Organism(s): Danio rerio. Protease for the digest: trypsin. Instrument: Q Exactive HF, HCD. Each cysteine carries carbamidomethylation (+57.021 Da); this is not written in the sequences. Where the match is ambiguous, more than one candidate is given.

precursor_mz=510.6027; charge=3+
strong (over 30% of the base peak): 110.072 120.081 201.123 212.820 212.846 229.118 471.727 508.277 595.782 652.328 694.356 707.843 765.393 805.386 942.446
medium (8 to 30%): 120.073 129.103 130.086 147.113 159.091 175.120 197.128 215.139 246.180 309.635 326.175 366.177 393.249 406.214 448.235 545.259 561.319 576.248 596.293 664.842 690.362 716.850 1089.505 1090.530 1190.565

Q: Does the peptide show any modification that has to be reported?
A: No.

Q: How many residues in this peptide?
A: Its length is 13 residues.

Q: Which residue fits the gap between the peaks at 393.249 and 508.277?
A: Gap of 115.028 observed, consistent with residue mass 115.027 for aspartate (D).

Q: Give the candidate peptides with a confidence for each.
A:
- NPVGHFLAWDFVK, 98%

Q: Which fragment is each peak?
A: imm(H) 110.072; imm(F) 120.081; y(1)-H2O 129.103; y(1)-NH3 130.086; y(1) 147.113; imm(W) 159.091; y(3)++ 197.128; y(2) 246.180; y(3) 393.249; y(4) 508.277; b(6) 652.328; y(5) 694.356; precursor++ 765.393
Likely co-fragmented peptide: VEITFHDEICLR/3 at m/z 511.26, with y(1) 175.120; b(2) 229.118; y(3) 448.235; y(4) 561.319; y(5) 690.362; y(6) 805.386; y(7) 942.446; y(9) 1190.565